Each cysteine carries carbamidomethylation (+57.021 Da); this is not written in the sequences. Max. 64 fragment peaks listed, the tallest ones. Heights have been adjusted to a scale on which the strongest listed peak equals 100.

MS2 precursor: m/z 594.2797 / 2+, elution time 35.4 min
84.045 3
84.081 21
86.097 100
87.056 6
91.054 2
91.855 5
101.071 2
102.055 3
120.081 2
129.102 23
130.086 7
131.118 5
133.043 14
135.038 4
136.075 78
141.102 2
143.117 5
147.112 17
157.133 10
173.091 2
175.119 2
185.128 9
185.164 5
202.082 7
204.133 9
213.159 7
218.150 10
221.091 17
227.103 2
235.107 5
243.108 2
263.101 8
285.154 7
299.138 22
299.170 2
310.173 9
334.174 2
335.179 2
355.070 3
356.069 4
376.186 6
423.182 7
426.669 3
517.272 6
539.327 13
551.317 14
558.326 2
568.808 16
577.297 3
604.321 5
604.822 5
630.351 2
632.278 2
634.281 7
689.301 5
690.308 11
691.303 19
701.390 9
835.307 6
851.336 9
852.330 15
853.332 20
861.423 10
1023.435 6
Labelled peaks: {"147.11": "y_1 +K", "517.27": "y_4 +NQQ", "630.35": "y_5 +L", "701.39": "y_6 +A", "861.42": "y_7 +C", "129.10": "y_1-H2O", "130.09": "y_1-NH3", "1023.44": "b_8-H2O", "299.14": "a_2", "299.17": "internal-ALN", "84.05": "imm(Q-NH3)", "84.08": "imm(K-NH3)", "86.10": "imm(L/I)", "87.06": "imm(N)", "101.07": "imm(Q)", "133.04": "imm(C(cam))", "136.08": "imm(Y)"}
Rank 1: YYCALNQQK
Conf.: 0.99
Modified residues: only the fixed ones
Elemental formula: C52H78N14O16S
Bonds covered: 5 of 8
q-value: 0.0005
Protein's organism: Saccharomyces cerevisiae
Precursor neutral mass: 1186.545 Da
Stretches of unproven order: N6-Q8

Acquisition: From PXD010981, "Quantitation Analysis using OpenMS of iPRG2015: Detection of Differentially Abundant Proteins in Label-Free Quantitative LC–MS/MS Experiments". In terms of species, the sample is from Saccharomyces cerevisiae. Sample conditions: strain: S288c (ATCC 204508); material: tryptic digest of whole cells with spiked-in protein digests; spike-in mixture: sample 1. Protein digestion was performed with trypsin. These are HCD spectra acquired on Q Exactive.